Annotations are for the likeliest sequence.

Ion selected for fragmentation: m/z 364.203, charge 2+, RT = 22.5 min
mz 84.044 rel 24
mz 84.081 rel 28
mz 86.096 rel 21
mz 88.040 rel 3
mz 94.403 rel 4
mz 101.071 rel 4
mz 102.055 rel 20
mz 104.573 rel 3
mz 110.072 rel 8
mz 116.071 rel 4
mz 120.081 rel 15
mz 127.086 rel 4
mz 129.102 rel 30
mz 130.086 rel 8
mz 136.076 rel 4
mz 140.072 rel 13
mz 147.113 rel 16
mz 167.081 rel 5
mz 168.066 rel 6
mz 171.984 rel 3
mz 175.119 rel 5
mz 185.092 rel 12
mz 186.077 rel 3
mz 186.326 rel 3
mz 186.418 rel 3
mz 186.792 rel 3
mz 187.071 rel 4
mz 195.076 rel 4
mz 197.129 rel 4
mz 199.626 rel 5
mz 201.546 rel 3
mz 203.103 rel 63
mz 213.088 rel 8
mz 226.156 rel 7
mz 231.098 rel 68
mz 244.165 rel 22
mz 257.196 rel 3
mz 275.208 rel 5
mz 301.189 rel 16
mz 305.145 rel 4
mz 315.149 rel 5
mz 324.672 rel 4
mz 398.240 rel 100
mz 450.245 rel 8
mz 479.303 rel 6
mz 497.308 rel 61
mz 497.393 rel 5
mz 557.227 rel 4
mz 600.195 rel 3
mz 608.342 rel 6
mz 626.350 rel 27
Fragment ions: 147.113 -> y1, 244.165 -> y2, 301.189 -> y3, 398.240 -> y4, 199.626 -> y4^2+, 497.308 -> y5, 626.350 -> y6, 231.098 -> b2, 129.102 -> y1-H2O, 130.086 -> y1-NH3, 226.156 -> y2-H2O, 608.342 -> y6-H2O, 213.088 -> b2-H2O, 203.103 -> a2, 197.129 -> int VP, 84.044 -> imm(E-H2O), 84.081 -> imm(K-NH3), 102.055 -> imm(E)
Candidates: {"TEVPGPK": "secure"}
Molecular formula: C32H54N8O11 | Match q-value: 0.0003 | Species: Ramazzottius varieornatus | Residues the ladder does not order: none

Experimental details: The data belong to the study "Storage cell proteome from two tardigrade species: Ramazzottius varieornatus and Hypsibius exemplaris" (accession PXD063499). The study covers Ramazzottius varieornatus and Hypsibius exemplaris. Conditions of this sample: material: storage cells; treatment: starved 48 h. Digestion enzyme: trypsin. Which instrument and fragmentation? Orbitrap Exploris 480 and HCD.